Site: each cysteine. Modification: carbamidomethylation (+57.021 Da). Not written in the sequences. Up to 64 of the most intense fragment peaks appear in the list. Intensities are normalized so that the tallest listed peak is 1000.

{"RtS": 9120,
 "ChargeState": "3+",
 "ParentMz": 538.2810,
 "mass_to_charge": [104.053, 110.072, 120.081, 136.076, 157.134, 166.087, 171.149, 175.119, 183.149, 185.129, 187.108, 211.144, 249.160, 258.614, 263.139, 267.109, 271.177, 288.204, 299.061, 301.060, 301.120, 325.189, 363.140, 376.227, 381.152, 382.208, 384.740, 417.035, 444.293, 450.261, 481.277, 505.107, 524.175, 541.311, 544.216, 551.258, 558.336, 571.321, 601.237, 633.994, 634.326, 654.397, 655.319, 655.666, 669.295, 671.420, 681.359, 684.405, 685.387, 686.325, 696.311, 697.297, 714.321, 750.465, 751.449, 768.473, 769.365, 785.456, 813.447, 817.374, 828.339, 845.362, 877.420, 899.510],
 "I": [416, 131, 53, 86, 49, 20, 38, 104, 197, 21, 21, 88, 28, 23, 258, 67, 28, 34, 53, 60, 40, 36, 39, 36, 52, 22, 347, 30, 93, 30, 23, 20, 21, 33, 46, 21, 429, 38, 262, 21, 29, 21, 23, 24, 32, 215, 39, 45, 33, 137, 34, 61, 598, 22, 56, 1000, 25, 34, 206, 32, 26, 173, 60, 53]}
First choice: HENYGLMPLNGVLR
Assignment confidence: 99%
PTMs: none; Monoisotopic mass: 1611.8191 Da; Mass error: +1.3 ppm; Intensity explained: 78%; From protein: Flavin-containing monooxygenase 3 (FMO3, P31513); Protein positions: 266-279; Observed mass: 1611.821 Da; Order not fixed by the main ion series: H1-E2, G11-V12
Peak identities: 175.12 is y1, 288.20 is y2, 444.29 is y4, 558.34 is y5, 671.42 is y6, 768.47 is y7, 384.74 is y7++, 899.51 is y8, 450.26 is y8++, 267.11 is b2, 381.15 is b3, 544.22 is b4, 601.24 is b5, 301.12 is b5++, 714.32 is b6, 845.36 is b7, 271.18 is y2-NH3, 541.31 is y5-NH3, 654.40 is y6-NH3, 751.45 is y7-NH3, 376.23 is y7-NH3++, 363.14 is b3-H2O, 696.31 is b6-H2O, 697.30 is b6-NH3, 828.34 is b7-NH3, 686.33 is a6, 183.15 is int. PL-CO, 211.14 is int. PL, 325.19 is int. PLN, 382.21 is int. PLNG, 481.28 is int. PLNGV, 104.05 is imm(M), 110.07 is imm(H), 136.08 is imm(Y)

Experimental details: organism=Homo sapiens. Conditions of this sample: method: Q Exactive, LC-MS/MS. Proteins were cut into peptides with trypsin. Fragmented by HCD.